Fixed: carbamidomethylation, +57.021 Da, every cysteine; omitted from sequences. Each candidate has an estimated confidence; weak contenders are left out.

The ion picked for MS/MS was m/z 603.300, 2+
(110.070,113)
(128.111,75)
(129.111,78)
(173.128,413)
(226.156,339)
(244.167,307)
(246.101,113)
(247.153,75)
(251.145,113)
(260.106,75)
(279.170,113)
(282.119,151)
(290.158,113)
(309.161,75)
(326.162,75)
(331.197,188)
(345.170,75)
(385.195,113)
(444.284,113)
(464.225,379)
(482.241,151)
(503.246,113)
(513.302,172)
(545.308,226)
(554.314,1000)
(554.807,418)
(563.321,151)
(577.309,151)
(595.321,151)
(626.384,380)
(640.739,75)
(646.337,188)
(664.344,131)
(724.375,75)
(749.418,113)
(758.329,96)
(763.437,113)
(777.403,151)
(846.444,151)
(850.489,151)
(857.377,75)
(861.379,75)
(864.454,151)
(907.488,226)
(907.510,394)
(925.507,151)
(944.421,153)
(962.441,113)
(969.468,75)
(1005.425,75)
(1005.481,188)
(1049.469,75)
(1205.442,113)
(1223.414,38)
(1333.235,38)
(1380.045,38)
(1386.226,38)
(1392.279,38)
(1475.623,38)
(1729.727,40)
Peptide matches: {"SLGSHLS[+79.9663]LSPK": "almost certain, 99%"}
Modifications: phosphorylation on S7
Formula: C49H85N14O19P
Calculated mass: 1204.5853 Da
Explained intensity: 60%
Backbone bonds with an ion: 6 of 10
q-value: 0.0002
Matched peaks: 244.167: y2, 331.197: y3, 444.284: y4, 724.375: y6, 1005.481: y9, 503.246: y9(2+), 482.241: b5, 595.321: b6, 962.441: b9, 226.156: y2-18, 513.302: y5-98, 626.384: y6-98, 763.437: y7-98, 850.489: y8-98, 907.510: y9-98, 464.225: b5-18, 577.309: b6-18, 664.344: b7-98, 864.454: b9-98, 944.421: b9-18, 173.128: a2, 554.314: p-98(2+), 282.119: internal GSH, 110.070: imm H

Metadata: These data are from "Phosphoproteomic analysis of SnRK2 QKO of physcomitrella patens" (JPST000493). Recorded for this sample: organism: Physcomitrella patens. The peptides result from digestion with trypsin. Data were collected on TripleTOF 5600.